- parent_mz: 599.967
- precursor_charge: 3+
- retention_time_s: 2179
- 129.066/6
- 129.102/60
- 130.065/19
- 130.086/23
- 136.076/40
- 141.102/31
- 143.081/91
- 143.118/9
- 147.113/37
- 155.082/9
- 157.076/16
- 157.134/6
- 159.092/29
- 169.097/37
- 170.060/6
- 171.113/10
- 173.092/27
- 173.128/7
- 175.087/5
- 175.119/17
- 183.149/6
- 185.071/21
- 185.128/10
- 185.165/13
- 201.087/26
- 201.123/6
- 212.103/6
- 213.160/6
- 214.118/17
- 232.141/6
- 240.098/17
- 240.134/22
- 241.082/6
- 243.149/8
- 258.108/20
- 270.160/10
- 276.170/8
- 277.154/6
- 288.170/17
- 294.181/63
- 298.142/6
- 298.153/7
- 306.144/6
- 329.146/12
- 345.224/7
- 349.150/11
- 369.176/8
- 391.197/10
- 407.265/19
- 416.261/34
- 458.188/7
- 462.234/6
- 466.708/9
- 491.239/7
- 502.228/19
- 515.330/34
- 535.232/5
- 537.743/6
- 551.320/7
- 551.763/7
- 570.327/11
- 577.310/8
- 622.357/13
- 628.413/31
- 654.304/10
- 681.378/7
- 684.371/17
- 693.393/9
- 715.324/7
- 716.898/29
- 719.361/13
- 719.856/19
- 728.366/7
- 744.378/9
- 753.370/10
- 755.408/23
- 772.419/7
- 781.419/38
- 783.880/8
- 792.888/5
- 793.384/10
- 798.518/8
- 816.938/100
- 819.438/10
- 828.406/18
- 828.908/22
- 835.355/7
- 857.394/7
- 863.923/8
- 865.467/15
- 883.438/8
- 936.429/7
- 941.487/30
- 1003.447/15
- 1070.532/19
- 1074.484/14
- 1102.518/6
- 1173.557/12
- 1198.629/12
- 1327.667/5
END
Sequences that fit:
1. AAAEQEKEWANYLFK: 99%
Theoretical neutral mass: 1796.8733 Da
Explained intensity: 41%
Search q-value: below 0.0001
Protein: ribonucleoside-diphosphate reductase (nrdB, B6EN44)
Organism: Aliivibrio salmonicida
Measured neutral mass: 1796.879 Da
Residues the ladder does not order: E4-Q5
Fragment ions: 129.102 y1-18; 130.086 y1-17; 136.076 Y immonium; 143.081 b2; 147.113 y1; 159.092 W immonium; 214.118 b3; 276.170 y2-18; 277.154 y2-17; 294.181 y2; 329.146 internal-AEQ; 349.150 internal-ANY; 391.197 internal-NYL; 407.265 y3; 458.188 internal-AEQE; 462.234 internal-ANYL; 535.232 internal-WANY; 570.327 y4; 684.371 y5; 719.361 y11-18^2; 719.856 y11-17^2; 755.408 y6; 783.880 y12-18^2; 792.888 y12^2; 793.384 y12^2 M+1; 828.406 y13^2; 828.908 y13^2 M+1; 857.394 b8; 863.923 y14^2; 941.487 y7; 1070.532 y8; 1198.629 y9; 1327.667 y10

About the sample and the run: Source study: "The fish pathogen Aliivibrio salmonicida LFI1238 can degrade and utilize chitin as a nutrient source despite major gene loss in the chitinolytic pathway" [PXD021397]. The sample derives from Aliivibrio salmonicida LFI1238. Recorded for this sample: strain: LFI1238; medium: minimal medium with 1% beta-chitin as sole carbon source; time: mid-exponential phase. Enzymatic digestion was performed using trypsin. Instrument and fragmentation method: Q Exactive, HCD.